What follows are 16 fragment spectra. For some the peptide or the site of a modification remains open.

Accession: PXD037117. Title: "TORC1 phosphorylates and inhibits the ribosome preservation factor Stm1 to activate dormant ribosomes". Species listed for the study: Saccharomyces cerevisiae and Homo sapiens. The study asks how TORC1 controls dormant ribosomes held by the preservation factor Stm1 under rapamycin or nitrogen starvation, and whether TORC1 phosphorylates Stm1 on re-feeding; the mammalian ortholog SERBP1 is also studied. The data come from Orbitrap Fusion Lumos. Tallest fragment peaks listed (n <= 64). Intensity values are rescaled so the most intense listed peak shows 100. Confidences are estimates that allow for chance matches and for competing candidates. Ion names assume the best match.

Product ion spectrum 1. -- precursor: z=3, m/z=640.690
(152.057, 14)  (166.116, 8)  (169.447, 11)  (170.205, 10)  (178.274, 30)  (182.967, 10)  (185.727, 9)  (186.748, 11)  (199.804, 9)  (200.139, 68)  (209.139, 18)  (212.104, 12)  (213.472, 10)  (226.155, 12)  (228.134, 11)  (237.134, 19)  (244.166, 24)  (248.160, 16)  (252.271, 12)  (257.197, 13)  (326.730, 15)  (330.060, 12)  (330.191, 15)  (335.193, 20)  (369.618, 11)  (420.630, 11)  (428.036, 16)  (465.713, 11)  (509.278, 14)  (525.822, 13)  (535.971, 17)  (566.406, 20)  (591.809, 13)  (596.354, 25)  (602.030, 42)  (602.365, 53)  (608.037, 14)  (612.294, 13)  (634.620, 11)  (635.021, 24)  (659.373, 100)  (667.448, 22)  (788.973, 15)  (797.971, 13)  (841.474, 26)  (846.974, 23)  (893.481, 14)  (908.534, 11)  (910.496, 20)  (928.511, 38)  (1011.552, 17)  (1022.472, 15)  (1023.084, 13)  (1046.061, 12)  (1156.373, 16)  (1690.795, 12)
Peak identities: no ion series assigned
Peptide matches: not identified

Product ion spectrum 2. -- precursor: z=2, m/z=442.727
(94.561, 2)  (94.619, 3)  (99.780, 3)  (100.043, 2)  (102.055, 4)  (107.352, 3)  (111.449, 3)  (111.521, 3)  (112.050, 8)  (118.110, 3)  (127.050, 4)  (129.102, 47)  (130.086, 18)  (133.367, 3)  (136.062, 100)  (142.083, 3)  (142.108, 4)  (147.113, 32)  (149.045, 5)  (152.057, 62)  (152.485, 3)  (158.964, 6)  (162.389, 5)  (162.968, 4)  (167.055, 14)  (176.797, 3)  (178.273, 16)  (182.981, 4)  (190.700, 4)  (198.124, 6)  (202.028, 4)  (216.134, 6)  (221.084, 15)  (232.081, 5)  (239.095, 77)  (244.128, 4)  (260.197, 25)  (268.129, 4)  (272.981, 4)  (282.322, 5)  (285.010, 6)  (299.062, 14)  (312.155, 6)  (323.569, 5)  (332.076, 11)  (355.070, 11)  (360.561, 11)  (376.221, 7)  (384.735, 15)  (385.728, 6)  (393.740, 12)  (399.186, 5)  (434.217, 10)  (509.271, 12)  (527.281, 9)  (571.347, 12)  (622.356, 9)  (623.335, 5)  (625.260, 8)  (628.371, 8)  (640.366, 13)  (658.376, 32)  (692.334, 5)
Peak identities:
mz,ion
147.113,y1+
260.197,y2+
216.134,b2+
625.260,b5+
129.102,y1-H2O+
130.086,y1-NH3+
571.347,y5-H3PO4+
658.376,y6-H3PO4+
198.124,b2-H2O+
527.281,b5-H3PO4+
640.366,b6-H3PO4+
393.740,p-H3PO4++
434.217,p-NH3++
102.055,E immonium
Peptide matches:
* KSS[Phospho]LEIK (very likely)
* KS[Phospho]SLEIK (long shot)
The site of the modification is ambiguous.
Modifications: phosphorylation on S3
Share of listed intensity explained: 31%

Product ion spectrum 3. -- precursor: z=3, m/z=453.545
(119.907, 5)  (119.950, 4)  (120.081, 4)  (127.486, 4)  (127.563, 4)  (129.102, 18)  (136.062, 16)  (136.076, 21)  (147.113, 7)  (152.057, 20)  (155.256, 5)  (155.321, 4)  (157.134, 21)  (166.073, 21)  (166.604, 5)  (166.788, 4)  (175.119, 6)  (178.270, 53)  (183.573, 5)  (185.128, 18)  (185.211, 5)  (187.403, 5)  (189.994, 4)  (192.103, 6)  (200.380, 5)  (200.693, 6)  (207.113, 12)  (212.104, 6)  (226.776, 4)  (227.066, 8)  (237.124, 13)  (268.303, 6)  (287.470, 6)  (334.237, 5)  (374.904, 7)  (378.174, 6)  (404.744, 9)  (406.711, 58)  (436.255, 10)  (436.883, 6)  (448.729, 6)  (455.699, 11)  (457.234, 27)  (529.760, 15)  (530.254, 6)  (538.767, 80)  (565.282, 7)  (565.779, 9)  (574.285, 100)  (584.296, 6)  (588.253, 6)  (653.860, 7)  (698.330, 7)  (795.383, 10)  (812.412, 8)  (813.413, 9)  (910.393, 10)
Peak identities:
mz,ion
175.119,y1+
910.393,y7+
455.699,y7++
185.128,b2+
812.412,y7-H3PO4+
406.711,y7-H3PO4++
457.234,y8-H3PO4++
538.767,y9-H3PO4++
574.285,y10-H3PO4++
157.134,a2+
212.104,internal-PN
136.076,Y immonium
Peptide matches:
* IAYTPNSNRS[Phospho]R (toss-up)
* IAYTPNS[Phospho]NRSR (toss-up)
The site of the modification is ambiguous.

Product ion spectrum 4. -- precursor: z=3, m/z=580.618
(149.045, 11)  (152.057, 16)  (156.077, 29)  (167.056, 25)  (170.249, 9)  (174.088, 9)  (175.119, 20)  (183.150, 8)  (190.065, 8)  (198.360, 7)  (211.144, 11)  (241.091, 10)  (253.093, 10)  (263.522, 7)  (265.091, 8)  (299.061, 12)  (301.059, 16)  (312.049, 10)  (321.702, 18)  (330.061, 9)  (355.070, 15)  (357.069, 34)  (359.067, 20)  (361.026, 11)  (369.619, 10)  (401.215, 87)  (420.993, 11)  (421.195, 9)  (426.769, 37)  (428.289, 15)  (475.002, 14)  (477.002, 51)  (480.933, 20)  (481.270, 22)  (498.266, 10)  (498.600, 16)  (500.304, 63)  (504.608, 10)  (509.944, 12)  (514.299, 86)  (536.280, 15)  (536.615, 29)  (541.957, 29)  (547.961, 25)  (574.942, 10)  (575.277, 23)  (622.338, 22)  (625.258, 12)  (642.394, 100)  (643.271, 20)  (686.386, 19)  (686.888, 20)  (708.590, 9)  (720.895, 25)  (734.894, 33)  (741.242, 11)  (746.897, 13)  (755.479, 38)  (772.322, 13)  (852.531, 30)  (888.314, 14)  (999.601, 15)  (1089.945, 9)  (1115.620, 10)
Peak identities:
mz,ion
175.119,y1+
401.215,y3+
514.299,y4+
642.394,y5+
321.702,y5++
755.479,y6+
852.531,y7+
426.769,y7++
999.601,y8+
500.304,y8++
622.338,y10++
686.386,y11++
741.242,b6+
888.314,b7+
720.895,y12-H3PO4++
643.271,b6-H3PO4+
174.088,a2+
547.961,p-H3PO4+++
574.942,p-NH3+++
183.150,internal-PI-CO
211.144,internal-PI
686.888,y11++ isotope
Peptide matches:
* NSS[Phospho]KEDFPIKLPER (likely)
* NS[Phospho]SKEDFPIKLPER (long shot)
The site of the modification is ambiguous.

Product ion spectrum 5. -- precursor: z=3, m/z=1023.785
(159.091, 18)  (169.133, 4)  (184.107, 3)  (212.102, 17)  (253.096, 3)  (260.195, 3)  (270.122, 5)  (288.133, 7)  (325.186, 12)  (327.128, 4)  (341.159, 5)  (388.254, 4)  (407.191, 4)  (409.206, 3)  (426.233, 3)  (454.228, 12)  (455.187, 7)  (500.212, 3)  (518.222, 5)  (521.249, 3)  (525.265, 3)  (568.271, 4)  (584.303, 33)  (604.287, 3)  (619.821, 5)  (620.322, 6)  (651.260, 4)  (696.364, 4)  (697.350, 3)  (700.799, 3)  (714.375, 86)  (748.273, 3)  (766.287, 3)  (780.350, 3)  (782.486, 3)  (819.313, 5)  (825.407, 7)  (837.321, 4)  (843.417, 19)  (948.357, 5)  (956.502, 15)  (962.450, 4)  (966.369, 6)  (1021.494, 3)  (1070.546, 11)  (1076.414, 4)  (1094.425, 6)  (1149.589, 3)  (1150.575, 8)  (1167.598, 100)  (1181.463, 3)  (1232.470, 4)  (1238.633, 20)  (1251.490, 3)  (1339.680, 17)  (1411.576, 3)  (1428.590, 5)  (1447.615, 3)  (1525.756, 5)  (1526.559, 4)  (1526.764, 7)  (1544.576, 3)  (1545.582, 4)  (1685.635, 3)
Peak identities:
mz,ion
260.195,y2+
388.254,y3+
714.375,y6+
843.417,y7+
956.502,y8+
1070.546,y9+
1167.598,y10+
584.303,y10++
1238.633,y11+
619.821,y11++
1339.680,y12+
1525.756,y13+
407.191,b4+
651.260,b6+
766.287,b7+
837.321,b8+
966.369,b9+
1094.425,b10+
1181.463,b11+
1544.576,b14+
696.364,y6-H2O+
697.350,y6-NH3+
825.407,y7-H2O+
1149.589,y10-H2O+
1150.575,y10-NH3+
1447.615,y25-NH3++
288.133,b3-H2O+
518.222,b5-H2O+
748.273,b7-H2O+
819.313,b8-H2O+
948.357,b9-H2O+
1076.414,b10-H2O+
1526.559,b14-H2O+
184.107,internal-PN-CO
212.102,internal-PN
325.186,internal-PNL
327.128,internal-PND
454.228,internal-PNLE
455.187,internal-PNDQ
568.271,internal-PNDQL
159.091,W immonium
620.322,y11++ isotope
1526.764,y13+ isotope
1545.582,b14+ isotope
Peptide matches:
* GTFTEDDAEQSS[Phospho]PVWTAPNLEPNDQLK (very likely)
Modifications: phosphorylation on S12
Share of listed intensity explained: 88%

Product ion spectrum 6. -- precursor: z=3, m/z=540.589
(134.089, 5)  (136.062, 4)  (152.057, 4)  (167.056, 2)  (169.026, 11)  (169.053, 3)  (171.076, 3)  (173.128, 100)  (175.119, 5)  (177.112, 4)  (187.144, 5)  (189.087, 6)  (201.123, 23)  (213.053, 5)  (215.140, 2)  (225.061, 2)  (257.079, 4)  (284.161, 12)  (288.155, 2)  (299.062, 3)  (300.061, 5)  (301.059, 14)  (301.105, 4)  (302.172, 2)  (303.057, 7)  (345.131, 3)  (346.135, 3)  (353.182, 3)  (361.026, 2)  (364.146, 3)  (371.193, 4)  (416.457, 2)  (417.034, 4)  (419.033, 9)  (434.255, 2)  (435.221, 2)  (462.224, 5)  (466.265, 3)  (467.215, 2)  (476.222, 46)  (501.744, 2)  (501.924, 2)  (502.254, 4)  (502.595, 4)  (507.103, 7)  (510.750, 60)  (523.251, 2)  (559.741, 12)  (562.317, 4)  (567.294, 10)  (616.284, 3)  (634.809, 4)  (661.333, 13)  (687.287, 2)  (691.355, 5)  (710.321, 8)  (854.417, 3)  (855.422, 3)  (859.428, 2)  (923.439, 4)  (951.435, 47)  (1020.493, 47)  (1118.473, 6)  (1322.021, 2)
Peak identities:
mz,ion
175.119,y1+
434.255,y3+
562.317,y4+
691.355,y5+
854.417,y6+
1118.473,y8+
559.741,y8++
616.284,y9++
710.321,y11++
201.123,b2+
288.155,b3+
923.439,y7-H3PO4+
462.224,y7-H3PO4++
1020.493,y8-H3PO4+
510.750,y8-H3PO4++
567.294,y9-H3PO4++
661.333,y11-H3PO4++
371.193,b4-H2O+
173.128,a2+
171.076,internal-ST-H2O
187.144,internal-TI-CO
189.087,internal-ST
215.140,internal-TI
284.161,internal-LST-H2O
302.172,internal-LST
855.422,y6+ isotope
Peptide matches:
* SLSTIPS[Phospho]YEQMKR (near certain)
Modifications: phosphorylation on S7
Share of listed intensity explained: 60%

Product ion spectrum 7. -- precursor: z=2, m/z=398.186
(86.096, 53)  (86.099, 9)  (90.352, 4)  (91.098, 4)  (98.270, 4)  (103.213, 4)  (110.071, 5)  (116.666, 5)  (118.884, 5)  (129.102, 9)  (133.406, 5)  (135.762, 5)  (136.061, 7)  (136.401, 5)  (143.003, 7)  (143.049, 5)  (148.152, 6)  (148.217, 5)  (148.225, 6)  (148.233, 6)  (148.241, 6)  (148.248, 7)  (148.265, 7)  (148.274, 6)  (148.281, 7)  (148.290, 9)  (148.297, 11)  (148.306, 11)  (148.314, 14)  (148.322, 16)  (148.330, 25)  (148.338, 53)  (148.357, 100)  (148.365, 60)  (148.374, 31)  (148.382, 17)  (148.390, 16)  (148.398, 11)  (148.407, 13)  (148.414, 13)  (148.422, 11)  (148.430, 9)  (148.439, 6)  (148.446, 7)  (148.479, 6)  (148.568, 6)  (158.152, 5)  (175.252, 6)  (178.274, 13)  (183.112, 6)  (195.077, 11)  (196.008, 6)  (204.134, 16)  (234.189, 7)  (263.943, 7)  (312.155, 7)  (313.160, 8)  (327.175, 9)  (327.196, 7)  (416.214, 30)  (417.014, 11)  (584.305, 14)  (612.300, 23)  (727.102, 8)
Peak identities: no ion series assigned
Peptide matches: not identified

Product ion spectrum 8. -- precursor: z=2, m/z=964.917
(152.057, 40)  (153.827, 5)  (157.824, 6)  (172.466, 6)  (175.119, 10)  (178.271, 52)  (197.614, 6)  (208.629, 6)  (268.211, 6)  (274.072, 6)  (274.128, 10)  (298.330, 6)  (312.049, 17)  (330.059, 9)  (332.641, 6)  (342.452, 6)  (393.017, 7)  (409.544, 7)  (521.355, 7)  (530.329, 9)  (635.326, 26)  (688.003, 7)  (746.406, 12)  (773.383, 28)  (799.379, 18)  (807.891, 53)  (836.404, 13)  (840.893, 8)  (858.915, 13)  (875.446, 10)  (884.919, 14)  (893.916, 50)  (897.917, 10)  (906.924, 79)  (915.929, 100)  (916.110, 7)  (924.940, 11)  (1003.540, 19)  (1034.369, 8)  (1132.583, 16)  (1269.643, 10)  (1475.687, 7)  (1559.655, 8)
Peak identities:
mz,ion
175.119,y1+
530.329,y4+
746.406,y6+
875.446,y7+
1003.540,y8+
1132.583,y9+
1269.643,y10+
635.326,y10++
773.383,y12++
807.891,y13-H3PO4++
915.929,p-H3PO4++
Peptide matches:
* DTS[Phospho]FEHEKESEILER (very likely)
* DT[Phospho]SFEHEKESEILER (long shot)
The site of the modification is ambiguous.
Modifications: phosphorylation on S3
Share of listed intensity explained: 39%

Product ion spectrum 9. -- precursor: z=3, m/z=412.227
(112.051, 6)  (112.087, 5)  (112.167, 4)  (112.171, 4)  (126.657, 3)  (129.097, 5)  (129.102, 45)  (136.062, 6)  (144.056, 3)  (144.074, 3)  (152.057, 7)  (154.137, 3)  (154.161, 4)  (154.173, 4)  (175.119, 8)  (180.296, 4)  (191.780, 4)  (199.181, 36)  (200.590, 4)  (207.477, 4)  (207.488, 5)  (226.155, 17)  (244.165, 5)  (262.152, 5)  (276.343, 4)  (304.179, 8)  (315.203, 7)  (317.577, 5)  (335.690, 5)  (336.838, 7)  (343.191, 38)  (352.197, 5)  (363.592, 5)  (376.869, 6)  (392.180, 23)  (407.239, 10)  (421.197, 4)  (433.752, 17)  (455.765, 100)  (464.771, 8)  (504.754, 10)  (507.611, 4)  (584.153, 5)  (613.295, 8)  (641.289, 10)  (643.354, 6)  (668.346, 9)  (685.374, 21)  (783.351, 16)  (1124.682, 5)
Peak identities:
mz,ion
175.119,y1+
262.152,y2+
783.351,y6+
392.180,y6++
504.754,y8++
336.838,y8+++
685.374,y6-H3PO4+
343.191,y6-H3PO4++
407.239,y7-H3PO4++
455.765,y8-H3PO4++
199.181,a2+
226.155,internal-PK
112.087,R-NH3 immonium
Peptide matches:
* ILPKPS[Phospho]RTSR (toss-up)
* ILPKPSRT[Phospho]SR (long shot)
* ILPKPSRTS[Phospho]R (long shot)
The site of the modification is ambiguous.

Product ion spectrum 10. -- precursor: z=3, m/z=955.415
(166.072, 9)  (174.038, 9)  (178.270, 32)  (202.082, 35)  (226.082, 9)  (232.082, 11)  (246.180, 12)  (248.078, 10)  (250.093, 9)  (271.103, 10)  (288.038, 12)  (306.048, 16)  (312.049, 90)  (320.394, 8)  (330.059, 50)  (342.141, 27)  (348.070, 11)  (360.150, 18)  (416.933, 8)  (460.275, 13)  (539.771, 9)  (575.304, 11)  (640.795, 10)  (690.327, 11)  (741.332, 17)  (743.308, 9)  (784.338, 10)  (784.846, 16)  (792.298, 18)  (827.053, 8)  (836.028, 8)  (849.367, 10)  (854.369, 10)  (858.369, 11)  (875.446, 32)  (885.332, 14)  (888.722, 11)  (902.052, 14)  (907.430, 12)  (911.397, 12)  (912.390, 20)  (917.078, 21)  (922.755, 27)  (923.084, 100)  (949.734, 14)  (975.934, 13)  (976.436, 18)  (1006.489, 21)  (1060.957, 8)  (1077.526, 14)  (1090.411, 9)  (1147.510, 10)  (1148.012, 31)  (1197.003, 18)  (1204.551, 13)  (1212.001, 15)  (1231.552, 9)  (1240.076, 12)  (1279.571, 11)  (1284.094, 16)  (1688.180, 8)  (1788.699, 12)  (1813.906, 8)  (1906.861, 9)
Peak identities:
mz,ion
246.180,y2+
460.275,y4+
575.304,y5+
690.327,y6+
875.446,y8+
1006.489,y9+
1077.526,y10+
1279.571,y12+
784.338,y15++
202.082,b2+
360.150,b4+
975.934,y19-H3PO4++
1147.510,y22-H3PO4++
271.103,b3-H2O+
342.141,b4-H2O+
922.755,p-H3PO4+++
949.734,p-NH3+++
784.846,y15++ isotope
976.436,y19-H3PO4++ isotope
Peptide matches:
* NSSALSQQKS[Phospho]GESSNSDAMGKDDDVVK (likely)
* NSSALSQQKSGES[Phospho]SNSDAMGKDDDVVK (long shot)
* NSSALSQQKSGESS[Phospho]NSDAMGKDDDVVK (long shot)
* NSSALS[Phospho]QQKSGESSNSDAMGKDDDVVK (long shot)
The site of the modification is ambiguous.

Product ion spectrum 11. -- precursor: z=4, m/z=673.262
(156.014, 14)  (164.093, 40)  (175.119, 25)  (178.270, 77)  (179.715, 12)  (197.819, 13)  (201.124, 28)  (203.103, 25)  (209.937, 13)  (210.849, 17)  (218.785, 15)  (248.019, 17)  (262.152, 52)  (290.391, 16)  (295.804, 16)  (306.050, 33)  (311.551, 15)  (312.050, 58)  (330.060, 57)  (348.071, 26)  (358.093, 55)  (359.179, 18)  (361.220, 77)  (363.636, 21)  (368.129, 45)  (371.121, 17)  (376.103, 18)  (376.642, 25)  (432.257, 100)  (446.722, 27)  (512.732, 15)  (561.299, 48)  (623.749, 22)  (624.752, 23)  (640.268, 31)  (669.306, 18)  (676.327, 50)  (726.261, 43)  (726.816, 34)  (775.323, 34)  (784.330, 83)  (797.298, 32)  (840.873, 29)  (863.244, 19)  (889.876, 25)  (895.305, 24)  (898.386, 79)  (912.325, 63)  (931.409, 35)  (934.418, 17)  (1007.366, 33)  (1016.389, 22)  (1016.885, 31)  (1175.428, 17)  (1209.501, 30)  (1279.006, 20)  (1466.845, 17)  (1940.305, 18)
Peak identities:
mz,ion
175.119,y1+
262.152,y2+
361.220,y3+
432.257,y4+
561.299,y5+
676.327,y6+
726.261,b7+
363.636,b7++
797.298,b8+
912.325,b9+
931.409,y9-H3PO4+
1175.428,y10-NH3+
1209.501,y11-H3PO4+
669.306,y12-H3PO4++
726.816,y13-H3PO4++
784.330,y14-H3PO4++
840.873,y15-H3PO4++
898.386,y16-H3PO4++
895.305,b9-NH3+
1016.389,b19-H3PO4++
1016.885,b19-H3PO4++ isotope
Peptide matches:
* GMHDNNGADLDDKDYGS[Phospho]EDEAVSR (near certain)
Modifications: phosphorylation on S17
Share of listed intensity explained: 48%

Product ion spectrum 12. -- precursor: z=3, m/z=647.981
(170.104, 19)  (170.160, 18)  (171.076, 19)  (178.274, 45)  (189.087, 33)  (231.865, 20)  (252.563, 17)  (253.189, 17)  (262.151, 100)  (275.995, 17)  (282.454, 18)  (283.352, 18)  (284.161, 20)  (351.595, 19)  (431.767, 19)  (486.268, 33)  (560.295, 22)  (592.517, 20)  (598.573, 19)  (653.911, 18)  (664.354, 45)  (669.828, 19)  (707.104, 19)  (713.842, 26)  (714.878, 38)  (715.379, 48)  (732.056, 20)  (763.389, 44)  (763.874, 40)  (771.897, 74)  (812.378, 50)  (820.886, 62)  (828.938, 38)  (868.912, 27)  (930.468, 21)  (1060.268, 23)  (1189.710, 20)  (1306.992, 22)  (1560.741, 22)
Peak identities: no ion series assigned
Peptide matches: unassigned

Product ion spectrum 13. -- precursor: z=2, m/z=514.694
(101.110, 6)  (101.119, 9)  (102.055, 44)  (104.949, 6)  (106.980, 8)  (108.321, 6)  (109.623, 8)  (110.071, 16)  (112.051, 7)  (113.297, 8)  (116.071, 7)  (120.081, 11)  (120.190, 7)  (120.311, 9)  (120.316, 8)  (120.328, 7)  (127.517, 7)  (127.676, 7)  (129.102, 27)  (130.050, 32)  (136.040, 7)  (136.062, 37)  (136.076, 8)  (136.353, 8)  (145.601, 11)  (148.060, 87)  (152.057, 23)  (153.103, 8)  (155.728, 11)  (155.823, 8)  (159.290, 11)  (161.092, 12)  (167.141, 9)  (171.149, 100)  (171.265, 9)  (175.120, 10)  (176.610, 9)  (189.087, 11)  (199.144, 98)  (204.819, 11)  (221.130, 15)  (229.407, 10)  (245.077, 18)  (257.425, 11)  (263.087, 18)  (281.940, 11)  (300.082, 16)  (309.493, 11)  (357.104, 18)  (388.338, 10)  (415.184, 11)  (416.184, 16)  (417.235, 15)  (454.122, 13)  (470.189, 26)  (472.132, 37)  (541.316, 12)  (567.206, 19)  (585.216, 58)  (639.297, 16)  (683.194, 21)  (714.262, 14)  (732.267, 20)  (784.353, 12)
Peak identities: no ion series assigned
Peptide matches: no peptide assigned

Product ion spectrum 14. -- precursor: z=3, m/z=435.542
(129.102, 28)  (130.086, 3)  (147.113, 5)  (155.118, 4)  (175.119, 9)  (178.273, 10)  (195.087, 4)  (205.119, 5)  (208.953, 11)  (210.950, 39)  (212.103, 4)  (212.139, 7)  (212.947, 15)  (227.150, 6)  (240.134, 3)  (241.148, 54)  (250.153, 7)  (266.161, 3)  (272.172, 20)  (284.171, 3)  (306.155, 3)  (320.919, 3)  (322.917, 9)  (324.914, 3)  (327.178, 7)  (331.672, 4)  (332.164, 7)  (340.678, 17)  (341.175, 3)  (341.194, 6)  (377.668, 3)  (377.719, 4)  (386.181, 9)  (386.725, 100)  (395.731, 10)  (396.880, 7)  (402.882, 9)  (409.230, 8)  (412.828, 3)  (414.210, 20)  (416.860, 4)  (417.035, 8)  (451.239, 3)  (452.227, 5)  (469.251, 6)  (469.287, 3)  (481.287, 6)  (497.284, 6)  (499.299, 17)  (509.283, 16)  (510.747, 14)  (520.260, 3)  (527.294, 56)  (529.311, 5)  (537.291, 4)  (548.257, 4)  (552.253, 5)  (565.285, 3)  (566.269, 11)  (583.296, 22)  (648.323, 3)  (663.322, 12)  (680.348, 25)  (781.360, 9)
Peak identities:
mz,ion
147.113,y1+
284.171,y2+
341.194,y3+
469.251,y4+
583.296,y5+
680.348,y6+
340.678,y6++
129.102,y1-H2O+
130.086,y1-NH3+
266.161,y2-H2O+
451.239,y4-H2O+
452.227,y4-NH3+
566.269,y5-NH3+
663.322,y6-NH3+
332.164,y6-NH3++
327.178,b3-H2O+
414.210,b4-H3PO4+
527.294,b5-H3PO4+
402.882,p-H3PO4+++
341.175,y6++ isotope
Peptide matches:
* RTSS[Phospho]LPNQGHK (toss-up)
* RTS[Phospho]SLPNQGHK (long shot)
* RT[Phospho]SSLPNQGHK (long shot)
The site of the modification is ambiguous.

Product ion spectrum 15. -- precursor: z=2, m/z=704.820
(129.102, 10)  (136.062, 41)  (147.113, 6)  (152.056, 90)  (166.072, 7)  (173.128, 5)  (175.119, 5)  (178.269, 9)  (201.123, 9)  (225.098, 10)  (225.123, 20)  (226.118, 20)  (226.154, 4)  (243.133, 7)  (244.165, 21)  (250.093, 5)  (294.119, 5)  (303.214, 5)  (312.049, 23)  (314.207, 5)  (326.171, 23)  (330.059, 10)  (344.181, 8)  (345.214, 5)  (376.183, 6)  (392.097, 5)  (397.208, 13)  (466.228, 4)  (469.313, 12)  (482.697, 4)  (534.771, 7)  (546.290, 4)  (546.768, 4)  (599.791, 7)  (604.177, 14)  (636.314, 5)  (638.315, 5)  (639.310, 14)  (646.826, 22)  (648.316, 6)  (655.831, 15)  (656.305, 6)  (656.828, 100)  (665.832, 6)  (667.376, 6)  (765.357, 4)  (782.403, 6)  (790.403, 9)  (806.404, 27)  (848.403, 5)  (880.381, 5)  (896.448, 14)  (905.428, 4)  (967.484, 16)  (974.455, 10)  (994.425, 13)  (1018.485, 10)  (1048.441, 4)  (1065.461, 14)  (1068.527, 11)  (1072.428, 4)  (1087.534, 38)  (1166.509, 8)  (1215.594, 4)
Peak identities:
mz,ion
147.113,y1+
244.165,y2+
469.313,y4+
636.314,y5+
765.357,y6+
880.381,y7+
994.425,y8+
1065.461,y9+
1166.509,y10+
243.133,b2+
344.181,b3+
129.102,y1-H2O+
226.154,y2-H2O+
667.376,y6-H3PO4+
782.403,y7-H3PO4+
896.448,y8-H3PO4+
967.484,y9-H3PO4+
1048.441,y9-NH3+
1068.527,y10-H3PO4+
534.771,y10-H3PO4++
225.123,b2-H2O+
326.171,b3-H2O+
397.208,b4-H2O+
655.831,p-H3PO4++
Peptide matches:
* [Acetyl]-SLTANDES[Phospho]PKPK (near certain)
Modifications: acetylation on the N-terminus and phosphorylation on S8
Share of listed intensity explained: 31%

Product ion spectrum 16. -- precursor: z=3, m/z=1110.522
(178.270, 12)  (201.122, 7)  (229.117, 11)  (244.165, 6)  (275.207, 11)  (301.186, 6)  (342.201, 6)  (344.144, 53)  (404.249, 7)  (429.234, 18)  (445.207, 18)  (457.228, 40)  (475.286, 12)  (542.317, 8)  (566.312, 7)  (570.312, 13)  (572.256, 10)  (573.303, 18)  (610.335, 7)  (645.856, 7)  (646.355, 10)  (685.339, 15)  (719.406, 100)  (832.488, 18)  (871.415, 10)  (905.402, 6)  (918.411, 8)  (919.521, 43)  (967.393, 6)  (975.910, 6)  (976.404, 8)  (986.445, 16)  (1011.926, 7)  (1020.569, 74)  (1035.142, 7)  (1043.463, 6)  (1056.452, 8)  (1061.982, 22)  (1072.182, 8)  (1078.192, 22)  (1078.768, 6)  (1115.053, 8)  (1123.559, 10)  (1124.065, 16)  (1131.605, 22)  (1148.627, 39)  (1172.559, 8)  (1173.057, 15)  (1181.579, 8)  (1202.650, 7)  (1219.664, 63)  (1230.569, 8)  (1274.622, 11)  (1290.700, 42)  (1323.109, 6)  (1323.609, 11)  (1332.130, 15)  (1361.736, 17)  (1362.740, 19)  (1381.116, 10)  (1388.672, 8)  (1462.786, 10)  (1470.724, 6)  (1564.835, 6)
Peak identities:
mz,ion
275.207,y2+
404.249,y3+
475.286,y4+
719.406,y6+
832.488,y7+
919.521,y8+
1020.569,y9+
1148.627,y10+
1219.664,y11+
610.335,y11++
1290.700,y12+
645.856,y12++
1361.736,y13+
1462.786,y14+
1172.559,y22++
1323.109,y24++
229.117,b2+
344.144,b3+
457.228,b4+
570.312,b5+
685.339,b6+
871.415,b7+
986.445,b8+
1043.463,b9+
1131.605,y10-NH3+
1123.559,y22-H3PO4++
201.122,a2+
429.234,a4+
542.317,a5+
342.201,internal-DLL
445.207,internal-PFAE
573.303,internal-PFAEK
646.355,y12++ isotope
1124.065,y22-H3PO4++ isotope
1173.057,y22++ isotope
1323.609,y24++ isotope
1362.740,y13+ isotope
Peptide matches:
* IDDLLDWDGPKS[Phospho]DTDTTAAAQTSLPFAEKK (toss-up)
* IDDLLDWDGPKSDT[Phospho]DTTAAAQTSLPFAEKK (long shot)
* IDDLLDWDGPKSDTDT[Phospho]TAAAQTSLPFAEKK (long shot)
The site of the modification is ambiguous.